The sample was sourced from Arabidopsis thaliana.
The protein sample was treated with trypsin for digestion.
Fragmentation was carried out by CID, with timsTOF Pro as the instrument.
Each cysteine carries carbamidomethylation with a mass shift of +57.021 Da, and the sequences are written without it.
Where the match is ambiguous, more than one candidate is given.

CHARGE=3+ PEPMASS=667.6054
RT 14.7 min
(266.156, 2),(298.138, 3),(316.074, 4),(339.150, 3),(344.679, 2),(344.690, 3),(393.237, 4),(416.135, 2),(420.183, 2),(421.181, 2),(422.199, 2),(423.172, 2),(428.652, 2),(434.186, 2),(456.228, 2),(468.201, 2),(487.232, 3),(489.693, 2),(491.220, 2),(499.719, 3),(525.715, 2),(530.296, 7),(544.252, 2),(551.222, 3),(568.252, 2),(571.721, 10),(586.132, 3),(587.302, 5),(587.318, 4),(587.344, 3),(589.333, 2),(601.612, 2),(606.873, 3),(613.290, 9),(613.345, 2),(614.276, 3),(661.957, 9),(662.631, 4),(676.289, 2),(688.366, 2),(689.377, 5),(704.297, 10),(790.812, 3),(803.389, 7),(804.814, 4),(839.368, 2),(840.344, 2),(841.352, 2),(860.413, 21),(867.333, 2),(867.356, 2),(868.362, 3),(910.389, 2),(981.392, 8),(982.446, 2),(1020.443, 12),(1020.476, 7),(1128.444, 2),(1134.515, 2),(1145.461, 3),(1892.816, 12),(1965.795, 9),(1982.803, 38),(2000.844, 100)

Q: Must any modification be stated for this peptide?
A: No modifications to list.

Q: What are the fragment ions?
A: 530.296 is y4, 587.302 is y5, 688.366 is y6, 344.679 is y6²⁺, 803.389 is y7, 860.413 is y8, 1020.443 is y9, 487.232 is b5, 544.252 is b6, 704.297 is b7, 867.333 is b8, 434.186 is b8²⁺, 981.392 is b9, 804.814 is b15²⁺, 422.199 is y8-NH3²⁺, 676.289 is a7

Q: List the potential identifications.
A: SRGGEGCYNCGDTGHFAR [99%]

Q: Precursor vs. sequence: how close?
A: From the calculated m/z, 667.6077, an error of -3.5 ppm follows.